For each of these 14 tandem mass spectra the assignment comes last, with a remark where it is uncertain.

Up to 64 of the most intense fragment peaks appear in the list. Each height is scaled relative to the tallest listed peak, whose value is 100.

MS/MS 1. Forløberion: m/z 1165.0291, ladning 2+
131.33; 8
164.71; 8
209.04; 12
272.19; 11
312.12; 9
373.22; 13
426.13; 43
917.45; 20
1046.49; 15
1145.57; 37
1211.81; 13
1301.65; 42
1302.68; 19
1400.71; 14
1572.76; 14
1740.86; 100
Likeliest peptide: YDM(+15.99)YPAGDVGVVEGEMNIPTR [0.90]
PTMs: oxidation on M3
Backbone bonds with an ion: 9 of 20
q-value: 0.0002
Observed mass: 2328.044 Da
Order taken from the database: Y1-M3, P5-A6, G7-D8, G10-V11, G14-I18, P19-R21
Interpreted peaks: 373.22 = y3+ | 426.13 = b3+ | 917.45 = y8+ | 1046.49 = y9+ | 1145.57 = y10+ | 1301.65 = y12+ | 1400.71 = y13+ | 1572.76 = y15+ | 1740.86 = y17+

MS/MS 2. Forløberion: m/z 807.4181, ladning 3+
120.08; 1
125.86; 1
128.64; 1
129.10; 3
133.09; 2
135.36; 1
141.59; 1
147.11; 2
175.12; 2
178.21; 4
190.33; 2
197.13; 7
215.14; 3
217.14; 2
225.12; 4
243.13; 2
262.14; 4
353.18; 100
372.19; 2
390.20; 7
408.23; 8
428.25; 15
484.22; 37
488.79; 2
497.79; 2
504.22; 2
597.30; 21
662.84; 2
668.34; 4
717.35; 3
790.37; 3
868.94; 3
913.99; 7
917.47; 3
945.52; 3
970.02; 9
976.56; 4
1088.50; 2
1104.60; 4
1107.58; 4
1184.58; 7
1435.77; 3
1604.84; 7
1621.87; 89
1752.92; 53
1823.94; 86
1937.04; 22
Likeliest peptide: (-17.03)-QIQMLAMPALRPEQIAQQQDK [0.99]
PTMs: cyclisation to pyroglutamate on the N-terminus
Backbone bonds with an ion: 11 of 20
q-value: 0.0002
Observed mass: 2419.232 Da
Order taken from the database: Q1-I2, P8-R11, P12-I15, A16-Q18
Interpreted peaks: 129.10 = y1-H2O+ | 147.11 = y1+ | 197.13 = a2+ | 225.12 = b2+ | 262.14 = y2+ | 353.18 = b3+ | 372.19 = y3-H2O+ | 390.20 = y3+ | 484.22 = b4+ | 597.30 = b5+ | 668.34 = b6+ | 717.35 = y6+ | 1184.58 = y10+ | 1435.77 = y12-H2O+ | 1604.84 = y14-NH3+ | 1621.87 = y14+ | 1752.92 = y15+ | 1823.94 = y16+ | 1937.04 = y17+

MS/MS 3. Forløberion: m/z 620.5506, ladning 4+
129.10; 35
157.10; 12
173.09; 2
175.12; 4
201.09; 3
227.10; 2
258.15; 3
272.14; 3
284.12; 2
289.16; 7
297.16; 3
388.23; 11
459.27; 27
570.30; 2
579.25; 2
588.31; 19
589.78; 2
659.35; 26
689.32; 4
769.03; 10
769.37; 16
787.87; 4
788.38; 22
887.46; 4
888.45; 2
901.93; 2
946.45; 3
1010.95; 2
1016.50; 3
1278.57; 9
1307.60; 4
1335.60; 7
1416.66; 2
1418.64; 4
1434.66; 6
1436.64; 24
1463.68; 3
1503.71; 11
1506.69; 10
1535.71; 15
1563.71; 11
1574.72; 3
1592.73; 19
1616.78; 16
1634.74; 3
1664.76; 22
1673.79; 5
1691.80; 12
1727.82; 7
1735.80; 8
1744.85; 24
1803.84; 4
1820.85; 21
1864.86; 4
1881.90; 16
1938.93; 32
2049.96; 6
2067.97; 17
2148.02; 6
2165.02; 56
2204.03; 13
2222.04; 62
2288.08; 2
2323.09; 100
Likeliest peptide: GVTGPEGHQLSRDEEVEAEAVNR [0.99]
PTMs: none
Backbone bonds with an ion: 19 of 22
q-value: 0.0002
Observed mass: 2478.173 Da
Order taken from the database: G1-V2, R12-E14
Interpreted peaks: 129.10 = a2+ | 157.10 = b2+ | 173.09 = int(EA-CO) | 175.12 = y1+ | 201.09 = int(EA) | 227.10 = int(PE) | 258.15 = b3+ | 272.14 = y2-NH3+ | 284.12 = int(GPE) | 289.16 = y2+ | 297.16 = b4-H2O+ | 388.23 = y3+ | 459.27 = y4+ | 570.30 = y5-H2O+ | 588.31 = y5+ | 659.35 = y6+ | 769.03 = b22+++ | 769.37 = b22+++ M+1 | 787.87 = b15-H2O++ | 788.38 = y7+ | 887.46 = y8+ | 946.45 = b18++ | 1016.50 = y9+ | 1416.66 = y12+ | 1463.68 = b14+ | 1503.71 = y13+ | 1574.72 = b15-H2O+ | 1592.73 = b15+ | 1616.78 = y14+ | 1673.79 = b16-H2O+ | 1691.80 = b16+ | 1727.82 = y15-NH3+ | 1744.85 = y15+ | 1820.85 = b17+ | 1881.90 = y16+ | 1938.93 = y17+ | 2049.96 = y18-H2O+ | 2067.97 = y18+ | 2165.02 = y19+ | 2204.03 = y20-H2O+ | 2222.04 = y20+ | 2323.09 = y21+

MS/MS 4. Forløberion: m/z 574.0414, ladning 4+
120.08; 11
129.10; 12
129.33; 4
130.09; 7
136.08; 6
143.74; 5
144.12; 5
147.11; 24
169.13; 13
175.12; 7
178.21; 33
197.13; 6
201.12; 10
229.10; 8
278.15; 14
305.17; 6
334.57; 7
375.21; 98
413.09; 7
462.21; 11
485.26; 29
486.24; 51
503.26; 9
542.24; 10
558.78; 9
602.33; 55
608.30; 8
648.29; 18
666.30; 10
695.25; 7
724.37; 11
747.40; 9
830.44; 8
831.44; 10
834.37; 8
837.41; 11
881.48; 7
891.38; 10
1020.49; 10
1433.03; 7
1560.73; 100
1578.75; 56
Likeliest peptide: ENVHWWGKPVTEDIVQPMK [0.90]
PTMs: none
Backbone bonds with an ion: 8 of 18
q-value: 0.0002
Observed mass: 2292.136 Da
Order taken from the database: E1-W5, W6-E12
Interpreted peaks: 129.10 = y1-H2O+ | 130.09 = y1-NH3+ | 147.11 = y1+ | 169.13 = int(PV-CO) | 197.13 = int(PV) | 201.12 = int(VT) | 229.10 = int(PM) | 278.15 = y2+ | 375.21 = y3+ | 462.21 = b4-H2O+ | 485.26 = y4-H2O+ | 486.24 = y4-NH3+ | 503.26 = y4+ | 542.24 = int(PVTED) | 558.78 = b9-H2O++ | 602.33 = y5+ | 608.30 = b10-H2O++ | 648.29 = b5-H2O+ | 666.30 = b5+ | 830.44 = y7+ | 834.37 = b6-H2O+ | 837.41 = b14-H2O++ | 891.38 = b7-H2O+ | 1560.73 = b13-H2O+ | 1578.75 = b13+

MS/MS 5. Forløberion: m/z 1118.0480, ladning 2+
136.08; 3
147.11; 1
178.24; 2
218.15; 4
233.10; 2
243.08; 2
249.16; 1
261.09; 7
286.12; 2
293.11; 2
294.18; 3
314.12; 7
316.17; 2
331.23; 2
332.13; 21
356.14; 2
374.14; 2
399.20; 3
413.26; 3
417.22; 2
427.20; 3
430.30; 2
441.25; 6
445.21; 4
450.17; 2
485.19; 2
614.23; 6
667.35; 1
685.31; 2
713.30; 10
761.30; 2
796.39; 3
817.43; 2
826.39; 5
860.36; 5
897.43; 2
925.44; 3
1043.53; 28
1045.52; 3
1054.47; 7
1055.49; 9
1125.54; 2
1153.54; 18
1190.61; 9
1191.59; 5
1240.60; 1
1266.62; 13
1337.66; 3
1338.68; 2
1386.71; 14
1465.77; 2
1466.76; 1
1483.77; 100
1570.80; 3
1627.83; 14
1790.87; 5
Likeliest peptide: EMALYGSPPVFPEEEEVIAK [0.99]
PTMs: none
Backbone bonds with an ion: 14 of 19
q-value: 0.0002
Observed mass: 2234.081 Da
Order taken from the database: E1-M2, P9-V10, P12-E13
Interpreted peaks: 136.08 = Imm-Y | 147.11 = y1+ | 218.15 = y2+ | 233.10 = a2+ | 243.08 = b2-H2O+ | 261.09 = b2+ | 294.18 = int(PPV) | 314.12 = b3-H2O+ | 316.17 = int(MAL) | 331.23 = y3+ | 332.13 = b3+ | 356.14 = int(PEE) | 417.22 = a4+ | 427.20 = b4-H2O+ | 430.30 = y4+ | 441.25 = int(PPVF) | 445.21 = b4+ | 485.19 = int(PEEE) | 614.23 = int(PEEEE) | 713.30 = int(PEEEEV) | 817.43 = y7+ | 1043.53 = y9+ | 1190.61 = y10+ | 1386.71 = y12+ | 1465.77 = y13-H2O+ | 1466.76 = y13-NH3+ | 1483.77 = y13+ | 1570.80 = y14+ | 1627.83 = y15+ | 1790.87 = y16+

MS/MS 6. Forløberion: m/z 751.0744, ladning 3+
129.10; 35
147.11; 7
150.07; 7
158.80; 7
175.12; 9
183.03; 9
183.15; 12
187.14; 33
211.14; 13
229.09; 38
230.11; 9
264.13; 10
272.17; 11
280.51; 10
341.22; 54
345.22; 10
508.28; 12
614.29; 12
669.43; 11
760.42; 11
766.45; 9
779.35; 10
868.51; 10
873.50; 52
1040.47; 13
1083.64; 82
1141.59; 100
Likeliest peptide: TLFDHQNPSKPIIVQTSPTK [0.90]
PTMs: none
Backbone bonds with an ion: 7 of 19
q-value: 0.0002
Observed mass: 2250.201 Da
Order taken from the database: T1-H5, Q6-S9, P11-I12, V14-S17, P18-T19
Interpreted peaks: 129.10 = y1-H2O+ | 147.11 = y1+ | 187.14 = a2+ | 341.22 = int(IVQ) | 345.22 = y3+ | 614.29 = b5+ | 760.42 = y7+ | 873.50 = y8+ | 1040.47 = b9+ | 1083.64 = y10+

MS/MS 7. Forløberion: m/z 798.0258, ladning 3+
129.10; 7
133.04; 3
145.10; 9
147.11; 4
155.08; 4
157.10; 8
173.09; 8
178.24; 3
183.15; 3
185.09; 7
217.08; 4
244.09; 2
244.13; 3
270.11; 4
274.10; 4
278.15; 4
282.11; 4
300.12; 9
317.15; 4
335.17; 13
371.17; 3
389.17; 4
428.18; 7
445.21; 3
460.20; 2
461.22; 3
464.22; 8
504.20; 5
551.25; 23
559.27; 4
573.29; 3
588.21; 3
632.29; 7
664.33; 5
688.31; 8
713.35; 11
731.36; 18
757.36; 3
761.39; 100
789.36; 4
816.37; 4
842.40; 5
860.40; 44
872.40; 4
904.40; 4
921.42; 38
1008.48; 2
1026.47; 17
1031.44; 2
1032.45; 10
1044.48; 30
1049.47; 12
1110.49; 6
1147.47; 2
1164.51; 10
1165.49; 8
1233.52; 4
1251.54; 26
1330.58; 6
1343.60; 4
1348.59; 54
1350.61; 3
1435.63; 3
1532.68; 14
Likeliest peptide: ATDTDKVEPSPSDQC(+57.02)PLSEGMK [0.99]
PTMs: carbamidomethylation on C15
Backbone bonds with an ion: 19 of 21
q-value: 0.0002
Observed mass: 2391.056 Da
Order taken from the database: A1-T2, D3-T4
Interpreted peaks: 129.10 = y1-H2O+ | 133.04 = Imm-C(cam) | 145.10 = a2+ | 147.11 = y1+ | 155.08 = b2-H2O+ | 157.10 = int(PS-CO) | 173.09 = b2+ | 185.09 = int(PS) | 217.08 = int(TD) | 244.09 = int(DQ) | 244.13 = int(DK) | 270.11 = b3-H2O+ | 274.10 = int(SEG) | 278.15 = y2+ | 282.11 = int(PSD-H2O) | 300.12 = int(PSD) | 335.17 = y3+ | 389.17 = b4+ | 428.18 = int(PSDQ) | 460.20 = int(DTDK) | 461.22 = y8++ | 464.22 = y4+ | 504.20 = b5+ | 551.25 = y5+ | 588.21 = int(PSDQC(+57.02)) | 632.29 = b6+ | 664.33 = y6+ | 713.35 = b7-H2O+ | 731.36 = b7+ | 761.39 = y7+ | 842.40 = b8-H2O+ | 860.40 = b8+ | 904.40 = y8-NH3+ | 921.42 = y8+ | 1026.47 = b10-H2O+ | 1032.45 = y9-NH3+ | 1044.48 = b10+ | 1049.47 = y9+ | 1110.49 = y20++ | 1147.47 = y10-NH3+ | 1164.51 = y10+ | 1233.52 = y11-H2O+ | 1251.54 = y11+ | 1330.58 = y12-H2O+ | 1343.60 = b13+ | 1348.59 = y12+ | 1435.63 = y13+ | 1532.68 = y14+

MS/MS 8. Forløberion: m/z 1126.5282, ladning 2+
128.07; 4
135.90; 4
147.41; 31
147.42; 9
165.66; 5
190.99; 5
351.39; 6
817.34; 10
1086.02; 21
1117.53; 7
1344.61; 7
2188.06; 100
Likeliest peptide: ERETEGDLVLSDM(+15.99)GEGVPFR [0.60]
Observed mass: 2251.042 Da
Interpreted peaks: 817.34 = b7+ | 1117.53 = parent-H2O++ | 1344.61 = b12+

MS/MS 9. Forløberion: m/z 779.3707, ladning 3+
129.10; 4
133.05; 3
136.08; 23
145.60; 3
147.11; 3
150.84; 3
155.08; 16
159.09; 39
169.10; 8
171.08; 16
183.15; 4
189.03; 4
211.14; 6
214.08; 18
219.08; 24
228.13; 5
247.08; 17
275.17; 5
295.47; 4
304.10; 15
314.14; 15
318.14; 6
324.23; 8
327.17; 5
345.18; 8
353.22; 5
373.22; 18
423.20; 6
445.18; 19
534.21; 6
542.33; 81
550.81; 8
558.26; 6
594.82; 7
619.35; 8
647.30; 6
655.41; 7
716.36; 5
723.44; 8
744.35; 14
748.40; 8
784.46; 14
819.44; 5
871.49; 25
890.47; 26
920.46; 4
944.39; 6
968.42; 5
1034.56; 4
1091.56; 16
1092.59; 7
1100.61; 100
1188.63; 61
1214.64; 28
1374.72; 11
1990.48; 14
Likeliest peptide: DMGTPSEMIWPGYSELPAVQK [0.99]
PTMs: none
Backbone bonds with an ion: 12 of 20
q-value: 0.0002
Observed mass: 2335.090 Da
Order taken from the database: D1-M2, T4-I9, P17-V19
Interpreted peaks: 129.10 = y1-H2O+ | 136.08 = Imm-Y | 147.11 = y1+ | 155.08 = int(PG) | 159.09 = Imm-W | 169.10 = int(PA) | 183.15 = int(LP-CO) | 211.14 = int(LP) | 219.08 = a2+ | 228.13 = int(VQ) | 247.08 = b2+ | 275.17 = y2+ | 304.10 = b3+ | 314.14 = int(PSE) | 318.14 = int(PGY) | 445.18 = int(PSEM) | 542.33 = y5+ | 558.26 = int(PSEMI) | 594.82 = y11++ | 655.41 = y6+ | 784.46 = y7+ | 871.49 = y8+ | 944.39 = b9-H2O+ | 1034.56 = y9+ | 1091.56 = y10+ | 1188.63 = y11+ | 1374.72 = y12+

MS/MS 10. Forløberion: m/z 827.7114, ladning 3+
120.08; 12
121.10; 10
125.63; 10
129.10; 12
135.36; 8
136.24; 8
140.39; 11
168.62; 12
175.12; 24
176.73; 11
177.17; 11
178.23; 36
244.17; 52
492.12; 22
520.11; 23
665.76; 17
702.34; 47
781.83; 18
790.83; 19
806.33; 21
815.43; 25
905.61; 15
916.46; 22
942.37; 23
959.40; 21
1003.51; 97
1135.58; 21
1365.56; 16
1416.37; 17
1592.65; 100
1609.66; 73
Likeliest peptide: QSSMHTASEFDSGLSTLDQSQPK [0.90]
PTMs: none
Backbone bonds with an ion: 5 of 22
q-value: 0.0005
Observed mass: 2480.112 Da
Order taken from the database: Q1-E9, F10-L14, S15-T16, D18-Q21, P22-K23
Interpreted peaks: 120.08 = Imm-F | 129.10 = y1-H2O+ | 244.17 = y2+ | 702.34 = y6+ | 815.43 = y7+ | 942.37 = b9-NH3+ | 959.40 = b9+ | 1003.51 = y9+

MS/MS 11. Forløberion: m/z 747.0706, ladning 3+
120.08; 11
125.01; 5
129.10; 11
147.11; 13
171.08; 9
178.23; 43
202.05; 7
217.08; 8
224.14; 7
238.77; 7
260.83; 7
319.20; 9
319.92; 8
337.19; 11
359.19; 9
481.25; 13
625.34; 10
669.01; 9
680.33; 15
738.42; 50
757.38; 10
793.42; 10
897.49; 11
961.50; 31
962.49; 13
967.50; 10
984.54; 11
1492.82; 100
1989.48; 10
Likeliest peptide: IPNSVNIPLGSVSPALGLM(+15.99)TDK [0.90]
PTMs: oxidation on M19
Backbone bonds with an ion: 6 of 21
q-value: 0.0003
Observed mass: 2238.190 Da
Order taken from the database: I1-N6, P8-S13, P14-A15, G17-D21
Interpreted peaks: 129.10 = y1-H2O+ | 147.11 = y1+ | 481.25 = y9++ | 625.34 = b6+ | 680.33 = y6+ | 738.42 = b7+ | 793.42 = y7+ | 961.50 = y9+ | 984.54 = y10-CH4SO+

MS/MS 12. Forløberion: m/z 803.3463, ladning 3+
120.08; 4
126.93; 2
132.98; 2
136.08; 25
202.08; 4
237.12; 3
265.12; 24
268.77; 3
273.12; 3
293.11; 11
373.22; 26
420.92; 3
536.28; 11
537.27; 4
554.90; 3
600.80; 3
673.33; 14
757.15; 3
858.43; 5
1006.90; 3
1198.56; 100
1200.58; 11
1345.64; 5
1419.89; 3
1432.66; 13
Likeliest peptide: YESNAM(+15.99)TYSFPNENAHYPTR [0.90]
PTMs: oxidation on M6
Backbone bonds with an ion: 7 of 19
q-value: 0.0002
Observed mass: 2407.017 Da
Order taken from the database: Y1-E2, S3-Y8, P11-E13, N14-H16, P18-R20
Interpreted peaks: 120.08 = Imm-F | 136.08 = Imm-Y | 202.08 = int(SN) | 265.12 = a2+ | 273.12 = int(SNA) | 293.11 = b2+ | 373.22 = y3+ | 536.28 = y4+ | 858.43 = y7+ | 1198.56 = y10+ | 1345.64 = y11+ | 1432.66 = y12+

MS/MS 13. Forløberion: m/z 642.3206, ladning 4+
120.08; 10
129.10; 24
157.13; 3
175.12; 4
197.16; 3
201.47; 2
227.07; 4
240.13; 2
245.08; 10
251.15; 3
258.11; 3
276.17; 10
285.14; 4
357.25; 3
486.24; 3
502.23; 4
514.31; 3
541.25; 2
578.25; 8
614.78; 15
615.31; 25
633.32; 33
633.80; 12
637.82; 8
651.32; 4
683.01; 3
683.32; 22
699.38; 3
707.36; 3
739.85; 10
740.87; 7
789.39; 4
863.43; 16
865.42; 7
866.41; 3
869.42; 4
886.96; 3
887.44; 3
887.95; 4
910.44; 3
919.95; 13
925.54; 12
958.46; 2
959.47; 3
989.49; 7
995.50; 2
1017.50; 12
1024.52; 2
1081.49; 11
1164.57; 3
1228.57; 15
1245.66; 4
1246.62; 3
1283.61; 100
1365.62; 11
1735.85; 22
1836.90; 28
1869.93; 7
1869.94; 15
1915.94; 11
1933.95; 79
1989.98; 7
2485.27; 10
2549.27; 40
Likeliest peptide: EDFKLPTGTVLHFSEGTEQM(+15.99)KR [0.99]
PTMs: oxidation on M20
Backbone bonds with an ion: 13 of 21
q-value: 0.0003
Observed mass: 2565.253 Da
Order taken from the database: E1-D2, F3-K4, G8-T9, S14-E15, G16-T17, E18-K21
Interpreted peaks: 120.08 = Imm-F | 175.12 = y1+ | 227.07 = b2-H2O+ | 245.08 = b2+ | 251.15 = int(LH) | 258.11 = int(EQ) | 276.17 = int(FK) | 285.14 = int(HF) | 486.24 = b9-H2O++ | 502.23 = b4-H2O+ | 514.31 = y4-CH4SO+ | 541.25 = y9++ | 614.78 = y10++ | 615.31 = b5-H2O+ | 633.32 = b5+ | 637.82 = parent-H2O++++ | 683.01 = y18+++ | 683.32 = y11++ | 707.36 = y5+ | 739.85 = y12++ | 789.39 = y13++ | 865.42 = y7+ | 910.44 = y16-NH3++ | 958.46 = y17-H2O++ | 989.49 = b9+ | 1017.50 = y9-CH4SO+ | 1081.49 = y9+ | 1164.57 = y10-CH4SO+ | 1228.57 = y10+ | 1365.62 = y11+ | 1735.85 = y15+ | 1836.90 = y16+ | 1869.94 = y17-CH4SO+ | 1915.94 = y17-H2O+ | 1933.95 = y17+

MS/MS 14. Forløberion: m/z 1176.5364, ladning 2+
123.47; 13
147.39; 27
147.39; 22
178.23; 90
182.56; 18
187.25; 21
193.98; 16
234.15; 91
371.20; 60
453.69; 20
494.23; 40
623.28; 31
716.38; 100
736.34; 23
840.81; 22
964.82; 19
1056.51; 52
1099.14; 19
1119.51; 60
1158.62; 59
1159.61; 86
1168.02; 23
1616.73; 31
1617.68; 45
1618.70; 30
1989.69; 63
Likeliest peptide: DVRPFTPQDETSQDIEMESK [0.90]
PTMs: none
Backbone bonds with an ion: 7 of 19
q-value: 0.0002
Observed mass: 2351.058 Da
Order taken from the database: D1-R3, P4-T6, P7-D9, E10-D14, M17-E18, S19-K20
Interpreted peaks: 234.15 = y2+ | 371.20 = b3+ | 494.23 = y4+ | 623.28 = y5+ | 716.38 = b6+ | 1056.51 = b9+ | 1168.02 = parent-NH3++ | 1616.73 = b14+ | 1618.70 = y14-H2O+

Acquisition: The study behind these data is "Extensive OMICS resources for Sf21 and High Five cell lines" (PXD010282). The study's record names Spodoptera frugiperda and Trichoplusia ni. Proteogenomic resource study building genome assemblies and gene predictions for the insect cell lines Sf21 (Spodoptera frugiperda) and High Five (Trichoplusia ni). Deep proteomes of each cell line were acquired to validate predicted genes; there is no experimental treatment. Proteins were digested with trypsin. Peaks come from MaxQuant's processed lists, in which most multiply charged fragments are given as 1+.